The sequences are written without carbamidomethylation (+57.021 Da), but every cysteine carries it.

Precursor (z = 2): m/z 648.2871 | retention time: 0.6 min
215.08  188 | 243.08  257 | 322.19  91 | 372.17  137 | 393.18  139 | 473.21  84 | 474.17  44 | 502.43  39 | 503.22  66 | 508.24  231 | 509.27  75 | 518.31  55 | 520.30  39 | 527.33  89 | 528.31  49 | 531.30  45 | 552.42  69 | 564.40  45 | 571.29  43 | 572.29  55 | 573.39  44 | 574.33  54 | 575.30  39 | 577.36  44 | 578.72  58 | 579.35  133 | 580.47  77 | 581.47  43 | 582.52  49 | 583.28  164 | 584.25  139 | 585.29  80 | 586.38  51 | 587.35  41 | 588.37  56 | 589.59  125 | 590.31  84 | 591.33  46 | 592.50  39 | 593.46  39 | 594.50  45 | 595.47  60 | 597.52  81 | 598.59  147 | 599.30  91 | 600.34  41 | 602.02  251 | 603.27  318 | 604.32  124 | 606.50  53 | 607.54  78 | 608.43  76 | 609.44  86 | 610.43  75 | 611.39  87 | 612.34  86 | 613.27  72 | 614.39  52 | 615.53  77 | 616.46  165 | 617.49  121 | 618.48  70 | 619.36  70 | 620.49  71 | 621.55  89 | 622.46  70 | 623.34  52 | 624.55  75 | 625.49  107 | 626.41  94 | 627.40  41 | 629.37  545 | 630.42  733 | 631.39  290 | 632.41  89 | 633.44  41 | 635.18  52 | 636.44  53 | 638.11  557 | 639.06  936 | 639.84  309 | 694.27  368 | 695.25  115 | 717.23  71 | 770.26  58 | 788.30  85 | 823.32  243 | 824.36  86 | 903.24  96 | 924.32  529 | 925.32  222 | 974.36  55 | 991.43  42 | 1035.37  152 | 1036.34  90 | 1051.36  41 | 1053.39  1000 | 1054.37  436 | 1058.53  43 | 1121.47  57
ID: VE[Methyl]ETEDADAFR
Confidence: good
Modifications: methylation on E2
Elemental formula: C54H82N14O23
Monoisotopic mass: 1294.5677 Da
Mass error: -6.2 ppm
Share of listed intensity explained: 44%
Bond coverage: 9 of 10
Precursor neutral mass: 1294.560 Da
Ion assignments:
322.19 y2
393.18 y3
508.24 y4
579.35 y5
694.27 y6
823.32 y7
924.32 y8
1053.39 y9
527.33 y9++
243.08 b2
372.17 b3
473.21 b4
717.23 b6
788.30 b7
903.24 b8
974.36 b9
1121.47 b10
1035.37 y9-H2O
770.26 b7-H2O
215.08 a2
639.06 precursor-H2O++
509.27 y4 isotope
695.25 y6 isotope
824.36 y7 isotope
925.32 y8 isotope
1054.37 y9 isotope

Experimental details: The digestion used trypsin. Instrument of acquisition: LTQ Orbitrap Velos. Low-resolution MS/MS; allow 0.5 m/z on fragment masses.